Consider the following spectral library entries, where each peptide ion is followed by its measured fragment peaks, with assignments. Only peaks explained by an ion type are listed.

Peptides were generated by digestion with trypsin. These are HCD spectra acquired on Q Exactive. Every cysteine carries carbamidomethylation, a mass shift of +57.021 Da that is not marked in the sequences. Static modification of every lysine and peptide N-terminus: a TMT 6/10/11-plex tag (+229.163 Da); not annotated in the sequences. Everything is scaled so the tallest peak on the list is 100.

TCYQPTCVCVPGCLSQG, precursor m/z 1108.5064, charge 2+
mz[101.072]=4 [Imm-Q]
mz[133.045]=20 [Imm-C(cam)]
mz[186.089]=5 [y2-H2O]
mz[187.073]=8 [y2-NH3]
mz[204.100]=5 [y2]
mz[230.173]=13 [tag ion]
mz[291.134]=4 [y3]
mz[315.115]=81 [int(PGC)]
mz[331.146]=5 [int(GCL)]
mz[331.221]=7 [b1]
mz[341.131]=5 [int(PTC-H2O)]
mz[359.142]=7 [int(PTC)]
mz[361.157]=4 [int(TCV)]
mz[428.201]=19 [int(PGCL)]
mz[458.211]=7 [int(PTCV)]
mz[463.259]=6 [a2]
mz[473.242]=4 [b2-H2O]
mz[491.254]=22 [b2]
mz[515.233]=10 [int(PGCLS)]
mz[546.240]=4 [y5-H2O]
mz[618.243]=5 [int(PTCVC)]
mz[626.326]=12 [a3]
mz[643.292]=8 [int(PGCLSQ)]
mz[654.318]=27 [b3]
mz[718.326]=30 [y7]
mz[754.383]=35 [a4]
mz[782.378]=100 [b4]
mz[879.435]=5 [b5]
mz[980.480]=15 [b6]
mz[1122.494]=4 [b7-H2O]
mz[1140.514]=18 [b7]
mz[1371.610]=8 [a9]
mz[1399.614]=22 [b9]
Assignment confidence: 0.99

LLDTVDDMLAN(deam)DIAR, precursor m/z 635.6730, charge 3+
mz[104.054]=25 [Imm-M]
mz[175.121]=58 [y1]
mz[230.172]=27 [tag ion]
mz[343.258]=25 [b1]
mz[359.245]=41 [y3]
mz[474.272]=62 [y4]
mz[571.372]=67 [b3]
mz[589.299]=59 [y5]
mz[654.406]=29 [b4-H2O]
mz[660.340]=100 [y6]
mz[672.419]=44 [b4]
mz[773.417]=20 [y7]
mz[1001.545]=95 [b7]
Assignment confidence: 0.99